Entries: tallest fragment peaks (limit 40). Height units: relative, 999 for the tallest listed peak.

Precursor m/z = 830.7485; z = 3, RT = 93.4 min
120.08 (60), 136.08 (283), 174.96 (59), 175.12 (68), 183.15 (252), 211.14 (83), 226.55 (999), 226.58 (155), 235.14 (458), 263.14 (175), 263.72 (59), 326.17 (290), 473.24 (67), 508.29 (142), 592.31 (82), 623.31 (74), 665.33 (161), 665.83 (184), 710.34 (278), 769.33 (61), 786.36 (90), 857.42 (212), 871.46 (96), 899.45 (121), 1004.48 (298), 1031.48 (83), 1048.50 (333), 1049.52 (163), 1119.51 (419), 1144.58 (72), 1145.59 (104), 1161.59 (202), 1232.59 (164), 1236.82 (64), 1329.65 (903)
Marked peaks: 175.12 -> y1, 508.29 -> y4, 623.31 -> y5, 710.34 -> y6, 857.42 -> y7, 1004.48 -> y8, 1119.51 -> y9, 1232.59 -> y10, 1329.65 -> y11, 665.33 -> y11(2+), 263.14 -> b2, 592.31 -> b6, 1048.50 -> b11, 1161.59 -> b12, 1031.48 -> b11-NH3, 1144.58 -> b12-NH3, 235.14 -> a2, 183.15 -> int IP-CO, 211.14 -> int IP, 326.17 -> int PLD, 473.24 -> int PLDF, 120.08 -> immonium F, 136.08 -> immonium Y, 665.83 -> y11(2+) M+1
Best match: YVGSGKLDGNGIPLDFFSDVYAR - 99%
Modifications: none | Chemical formula: C114H168N28O35 | Calculated mass: 2489.2227 Da | Backbone bonds with an ion: 12 of 22 | Neutral mass: 2489.224 Da | Residues whose order the peaks leave open: Y1-V2, G3-K6, L7-G11, V20-A22

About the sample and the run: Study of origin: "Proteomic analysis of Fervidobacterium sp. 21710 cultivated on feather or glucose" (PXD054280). Conditions of this sample: organism: Fervidobacterium sp; strain: DSM 21710; genome: CP126500. The protease used was trypsin. The spectra were recorded on Orbitrap Exploris 480.